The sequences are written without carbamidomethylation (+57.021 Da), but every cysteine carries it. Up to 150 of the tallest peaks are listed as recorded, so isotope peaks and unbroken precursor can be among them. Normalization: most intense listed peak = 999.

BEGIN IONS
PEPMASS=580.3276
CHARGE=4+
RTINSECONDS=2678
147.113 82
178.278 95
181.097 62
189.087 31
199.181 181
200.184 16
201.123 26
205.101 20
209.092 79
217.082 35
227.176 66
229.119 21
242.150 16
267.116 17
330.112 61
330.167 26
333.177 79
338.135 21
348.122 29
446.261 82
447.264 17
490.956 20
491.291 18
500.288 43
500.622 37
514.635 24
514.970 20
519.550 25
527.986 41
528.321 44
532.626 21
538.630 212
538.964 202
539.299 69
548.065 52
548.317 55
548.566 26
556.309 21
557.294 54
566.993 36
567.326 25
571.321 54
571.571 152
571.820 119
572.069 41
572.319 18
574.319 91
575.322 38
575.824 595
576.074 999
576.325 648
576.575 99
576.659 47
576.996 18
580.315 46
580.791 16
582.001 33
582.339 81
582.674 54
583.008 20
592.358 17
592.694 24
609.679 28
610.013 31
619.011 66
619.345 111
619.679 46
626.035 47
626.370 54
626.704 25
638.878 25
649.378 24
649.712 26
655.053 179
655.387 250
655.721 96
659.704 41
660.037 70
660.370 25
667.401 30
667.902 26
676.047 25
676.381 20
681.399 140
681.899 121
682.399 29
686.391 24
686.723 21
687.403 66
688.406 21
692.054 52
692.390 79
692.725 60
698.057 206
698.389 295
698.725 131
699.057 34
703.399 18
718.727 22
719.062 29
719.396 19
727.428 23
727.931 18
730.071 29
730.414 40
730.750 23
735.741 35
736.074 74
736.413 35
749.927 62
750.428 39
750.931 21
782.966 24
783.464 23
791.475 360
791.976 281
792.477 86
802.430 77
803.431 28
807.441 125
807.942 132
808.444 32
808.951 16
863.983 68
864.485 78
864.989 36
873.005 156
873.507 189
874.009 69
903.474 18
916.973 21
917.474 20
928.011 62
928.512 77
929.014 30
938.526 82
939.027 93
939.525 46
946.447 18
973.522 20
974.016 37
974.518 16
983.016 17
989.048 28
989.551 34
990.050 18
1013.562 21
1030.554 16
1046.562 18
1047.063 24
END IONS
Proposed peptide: EPESTLRALRLLHDLQIGEK - probable
Monoisotopic mass: 2317.2754 Da
Matched intensity: 49%
Bonds covered: 9 of 19
Residues whose order the peaks leave open: P2-E3, S4-T5, L6-H13, G18-E19
Assigned peaks: [(147.113, "y1"), (333.177, "y3"), (446.261, "y4"), (574.319, "y5"), (687.403, "y6"), (802.430, "y7"), (592.358, "y15+++"), (655.053, "y17+++"), (730.414, "y19+++"), (548.065, "y19++++"), (556.309, "y5-H2O"), (557.294, "y5-NH3"), (209.092, "b2-H2O"), (338.135, "b3-H2O"), (681.399, "b12-H2O++"), (749.927, "b13-H2O++"), (807.441, "b14-H2O++"), (863.983, "b15-H2O++"), (928.011, "b16-H2O++"), (928.512, "b16-NH3++"), (1013.562, "b18-NH3++"), (575.824, "precursor-H2O++++"), (576.074, "precursor-NH3++++"), (189.087, "ST internal"), (199.181, "LL-CO internal"), (201.123, "DL-CO internal"), (217.082, "ES internal"), (227.176, "LL internal"), (229.119, "DL internal"), (242.150, "LQ internal"), (200.184, "LL-CO internal 13C"), (447.264, "y4 13C"), (548.317, "y19++++ 13C"), (548.566, "y19++++ 13C2"), (575.322, "y5 13C"), (576.325, "precursor-NH3++++ 13C"), (576.575, "precursor-NH3++++ 13C2"), (592.694, "y15+++ 13C"), (655.387, "y17+++ 13C"), (655.721, "y17+++ 13C2"), (681.899, "b12-H2O++ 13C"), (682.399, "b12-H2O++ 13C2"), (688.406, "y6 13C"), (730.750, "y19+++ 13C"), (750.428, "b13-H2O++ 13C"), (750.931, "b13-H2O++ 13C2"), (803.431, "y7 13C"), (807.942, "b14-H2O++ 13C"), (808.444, "b14-H2O++ 13C2"), (808.951, "b14-H2O++ 13C3"), (864.485, "b15-H2O++ 13C"), (864.989, "b15-H2O++ 13C2"), (929.014, "b16-NH3++ 13C")]

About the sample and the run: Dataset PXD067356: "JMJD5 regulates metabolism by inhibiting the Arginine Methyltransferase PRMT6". Organisms in this study: Homo sapiens and Mus musculus. The study asks how the dioxygenase JMJD5 acts on its targets and identifies arginine hydroxylation of ISY1, which then inhibits PRMT6. These runs analyse ISY1 in the presence of wild-type or catalytically dead JMJD5, in triplicate, presumably to detect the JMJD5-dependent hydroxylation. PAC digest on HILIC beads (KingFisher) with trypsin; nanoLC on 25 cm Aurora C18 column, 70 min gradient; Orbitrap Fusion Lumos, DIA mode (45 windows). Conditions of this sample: genotype: JMJD5 wild type. The digestion used trypsin. How were the spectra acquired? On Orbitrap Fusion Lumos, using HCD.